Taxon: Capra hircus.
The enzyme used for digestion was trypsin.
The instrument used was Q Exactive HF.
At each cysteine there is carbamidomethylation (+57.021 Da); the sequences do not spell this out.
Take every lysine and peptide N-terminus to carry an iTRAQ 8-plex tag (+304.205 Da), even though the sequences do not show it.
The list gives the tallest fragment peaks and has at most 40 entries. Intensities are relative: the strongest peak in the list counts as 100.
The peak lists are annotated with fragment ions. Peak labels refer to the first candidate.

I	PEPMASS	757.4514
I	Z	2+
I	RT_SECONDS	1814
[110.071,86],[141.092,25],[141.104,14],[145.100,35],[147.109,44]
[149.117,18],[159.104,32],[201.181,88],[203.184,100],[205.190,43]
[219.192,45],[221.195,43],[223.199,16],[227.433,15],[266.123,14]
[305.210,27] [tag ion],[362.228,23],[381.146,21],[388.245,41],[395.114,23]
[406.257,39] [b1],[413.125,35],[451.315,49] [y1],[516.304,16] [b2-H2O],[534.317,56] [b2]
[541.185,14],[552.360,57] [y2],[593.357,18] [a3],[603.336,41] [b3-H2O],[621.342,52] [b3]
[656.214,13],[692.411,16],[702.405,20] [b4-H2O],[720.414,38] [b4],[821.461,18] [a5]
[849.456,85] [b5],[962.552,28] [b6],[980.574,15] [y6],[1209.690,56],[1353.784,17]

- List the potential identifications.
  TQSVEITK
Confidence in the match: very strong, 99%

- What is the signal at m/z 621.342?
  m/z 621.342 is b3: the first 3 residues (TQS), charge 1+.

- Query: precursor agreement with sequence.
  With a calculated m/z of 757.4559, the error comes to -6.0 ppm.

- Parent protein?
  SH3 domain-containing protein (A0A8C2R7Y3), residues 293 to 300 (shared; other genes: 4).